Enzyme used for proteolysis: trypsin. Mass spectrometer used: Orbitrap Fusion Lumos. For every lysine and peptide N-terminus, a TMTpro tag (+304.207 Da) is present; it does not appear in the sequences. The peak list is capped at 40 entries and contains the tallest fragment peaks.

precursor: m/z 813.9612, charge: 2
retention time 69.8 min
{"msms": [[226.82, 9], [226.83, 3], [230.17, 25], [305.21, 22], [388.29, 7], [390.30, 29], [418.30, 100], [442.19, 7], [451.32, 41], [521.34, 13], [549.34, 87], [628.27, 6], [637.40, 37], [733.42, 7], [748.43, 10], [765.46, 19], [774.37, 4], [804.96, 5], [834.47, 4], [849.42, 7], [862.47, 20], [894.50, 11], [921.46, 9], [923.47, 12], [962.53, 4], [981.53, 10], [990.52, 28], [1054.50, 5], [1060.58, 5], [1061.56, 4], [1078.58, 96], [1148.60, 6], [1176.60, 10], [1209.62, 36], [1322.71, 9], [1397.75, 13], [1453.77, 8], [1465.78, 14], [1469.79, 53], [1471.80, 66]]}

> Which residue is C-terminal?
Lysine (K)

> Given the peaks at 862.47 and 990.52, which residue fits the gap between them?
With a residue mass of 128.06, glutamine (Q) matches the gap of 128.05.

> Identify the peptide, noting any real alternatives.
{"LMPSEQWK": "almost certain, 99%"}

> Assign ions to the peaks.
305.21	cleaved tag
390.30	a1
418.30	b1
442.19	int PSEQ
451.32	y1
521.34	a2
549.34	b2
628.27	int PSEQW
637.40	y2
733.42	b4
748.43	y3-NH3
765.46	y3
804.96	precursor-H2O(2+)
834.47	a5
862.47	b5
894.50	y4
962.53	a6
981.53	y5
990.52	b6
1060.58	y6-H2O
1061.56	y6-NH3
1078.58	y6
1148.60	a7
1176.60	b7
1209.62	y7

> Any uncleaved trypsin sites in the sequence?
No site was missed.

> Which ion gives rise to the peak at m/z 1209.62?
m/z 1209.62 is y7: the last 7 residues (MPSEQWK), charge 1+.